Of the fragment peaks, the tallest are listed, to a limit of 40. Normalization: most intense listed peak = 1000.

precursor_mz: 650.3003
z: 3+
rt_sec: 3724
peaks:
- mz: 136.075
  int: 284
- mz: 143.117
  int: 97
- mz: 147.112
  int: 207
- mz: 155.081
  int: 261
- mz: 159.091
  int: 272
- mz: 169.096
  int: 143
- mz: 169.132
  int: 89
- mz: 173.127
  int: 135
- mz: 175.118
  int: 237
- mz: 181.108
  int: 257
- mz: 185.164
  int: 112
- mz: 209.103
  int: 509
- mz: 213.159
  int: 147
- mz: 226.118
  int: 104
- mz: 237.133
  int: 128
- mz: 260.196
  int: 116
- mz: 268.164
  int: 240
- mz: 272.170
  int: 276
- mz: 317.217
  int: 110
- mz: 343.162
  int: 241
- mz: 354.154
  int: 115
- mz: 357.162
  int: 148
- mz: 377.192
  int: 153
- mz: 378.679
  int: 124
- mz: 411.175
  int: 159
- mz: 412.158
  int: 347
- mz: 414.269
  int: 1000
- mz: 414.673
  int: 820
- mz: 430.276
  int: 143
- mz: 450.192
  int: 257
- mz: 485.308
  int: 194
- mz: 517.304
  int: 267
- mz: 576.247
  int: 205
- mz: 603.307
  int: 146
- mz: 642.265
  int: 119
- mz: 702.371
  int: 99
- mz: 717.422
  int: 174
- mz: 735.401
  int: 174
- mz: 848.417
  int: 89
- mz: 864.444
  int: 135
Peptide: HAYFGHDAWESYAPGLK (99%)
Modifications: none; Elemental formula: C92H121N23O25; Monoisotopic mass: 1947.8904 Da; Mass error: -5.8 ppm; Explained intensity: 62%; Cleavages seen: 11 of 16; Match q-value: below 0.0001; Organism: Nitrospira moscoviensis; Observed mass: 1947.879 Da
Ions assigned: y4 = 414.27; b7(2+) = 414.67; b2 = 209.10; imm Y = 136.08; imm W = 159.09; int PG = 155.08; a2 = 181.11; b8(2+) = 450.19; int PGL = 268.16; y1 = 147.11; y5 = 485.31; y7 = 735.40; b6(2+) = 357.16; int AP = 169.10; y8 = 864.44; b11-18(2+) = 642.27; y2 = 260.20; b3-18 = 354.15; y3 = 317.22; int APG = 226.12

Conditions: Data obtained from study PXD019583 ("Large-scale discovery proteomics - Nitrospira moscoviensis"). Sample origin: Nitrospira moscoviensis. Sample conditions: run type: fraction series; strain: M-1; genome: NZ_CP011801.1; material: cells; medium: NOB mineral salts medium with nitrite; setting: membrane bioreactor, steady state; extract: soluble protein fraction, high pH reversed-phase fractionated; fraction: high pH fraction 6. Protease: trypsin. What were the spectra measured on? Q Exactive.